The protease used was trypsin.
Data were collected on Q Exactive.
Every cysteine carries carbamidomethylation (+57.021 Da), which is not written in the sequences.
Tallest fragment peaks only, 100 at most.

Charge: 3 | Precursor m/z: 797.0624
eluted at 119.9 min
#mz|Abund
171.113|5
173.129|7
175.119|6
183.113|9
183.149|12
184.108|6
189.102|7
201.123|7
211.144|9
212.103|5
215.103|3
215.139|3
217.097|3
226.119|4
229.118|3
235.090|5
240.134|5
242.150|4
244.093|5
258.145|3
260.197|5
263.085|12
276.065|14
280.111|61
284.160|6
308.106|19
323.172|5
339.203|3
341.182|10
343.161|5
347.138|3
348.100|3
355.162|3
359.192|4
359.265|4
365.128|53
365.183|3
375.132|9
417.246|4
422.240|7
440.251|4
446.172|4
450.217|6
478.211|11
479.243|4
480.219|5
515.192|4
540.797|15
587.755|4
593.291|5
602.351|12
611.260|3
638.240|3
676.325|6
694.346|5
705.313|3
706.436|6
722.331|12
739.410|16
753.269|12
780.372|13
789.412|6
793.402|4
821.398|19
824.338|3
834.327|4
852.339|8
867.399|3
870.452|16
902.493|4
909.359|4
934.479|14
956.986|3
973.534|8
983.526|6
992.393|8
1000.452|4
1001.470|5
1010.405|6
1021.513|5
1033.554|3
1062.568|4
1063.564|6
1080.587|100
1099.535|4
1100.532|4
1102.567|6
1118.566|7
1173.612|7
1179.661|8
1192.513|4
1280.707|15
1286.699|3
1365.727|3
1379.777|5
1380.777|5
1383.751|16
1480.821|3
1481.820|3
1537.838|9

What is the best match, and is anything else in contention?
CFGLCDVGTVTVPLMHNEVIK
Certainty: 99%

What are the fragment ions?
| m/z | ion |
|---|---|
| 1080.59 | y9 |
| 280.11 | a2 |
| 365.13 | b3 |
| 308.11 | b2 |
| 739.41 | y6 |
| 870.45 | y7 |
| 540.80 | y9 2+ |
| 1280.71 | y11 |
| 276.07 | int(CD) |
| 602.35 | y5 |
| 753.27 | b6 |
| 183.15 | int(PL-CO) |
| 722.33 | int(PLMHNE) |
| 478.21 | b4 |
| 183.11 | int(TV-H2O) |
| 375.13 | int(CDV) |
| 1537.84 | y14 |
| 211.14 | int(PL) |
| 992.39 | b9-H2O |
| 1179.66 | y10 |
| 852.34 | b7 |
| 173.13 | int(TV-CO) |
| 201.12 | int(TV) |
| 1010.41 | b9 |
| 450.22 | a4 |
| 983.53 | y8 |
| 1063.56 | y9-NH3 |
| 260.20 | y2 |
| 1380.78 | y12 isotope |
| 240.13 | int(VGT-H2O) |
| 244.09 | int(NE) |
| 343.16 | int(NEV) |
| 171.11 | int(GL) |
| 480.22 | int(HNEV) |
| 1379.78 | y12 |
| 359.27 | y3 |
| 1062.57 | y9-H2O |
| 446.17 | int(GLCD) |
| 909.36 | b8 |
| 1192.51 | b11-H2O |
| 359.19 | int(GTVT) |
| 479.24 | int(PLMH) |
| 834.33 | b7-H2O |
| 1481.82 | y13 isotope |
| 258.15 | int(VGT) |
| 824.34 | a7 |
| 1480.82 | y13 |
| 229.12 | int(EV) |
| 215.10 | int(DV) |
| 638.24 | b5 |

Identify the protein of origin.
Arylsulfatase A (arsa, A0A8C4NTJ8), residues 169 to 189.

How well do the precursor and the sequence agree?
The error is +0.6 ppm relative to the theoretical m/z of 797.0619.

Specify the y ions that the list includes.
y2, y3, y5, y6, y7, y8, y9, y10, y11, y12, y13 and y14.